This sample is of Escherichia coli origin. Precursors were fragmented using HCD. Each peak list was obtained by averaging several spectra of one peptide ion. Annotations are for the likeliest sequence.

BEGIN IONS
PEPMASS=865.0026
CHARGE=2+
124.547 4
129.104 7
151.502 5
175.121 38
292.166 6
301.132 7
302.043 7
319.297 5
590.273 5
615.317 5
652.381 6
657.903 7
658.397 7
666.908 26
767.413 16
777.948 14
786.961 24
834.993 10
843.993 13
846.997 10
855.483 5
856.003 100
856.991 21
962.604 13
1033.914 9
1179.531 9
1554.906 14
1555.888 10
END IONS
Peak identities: y(1) +R = 175.121; y(8) = 962.604; y(11) 2+ +VRD = 666.908; b(6) = 652.381; b(7) +D = 767.413; b(14) = 1554.906; b(14) 2+ = 777.948; y(11)-H2O 2+ = 657.903; y(11)-NH3 2+ = 658.397; prec-H2O 2+ = 856.003; b(14) iso1 = 1555.888
Candidates, best first:
1) ALPDVRDGLKPVHRR: 90%
Share of listed intensity explained: 62%
Backbone bonds with an ion: 4 of 14
Order not shown by the fragments: A1-D4, V5-R6, G8-R14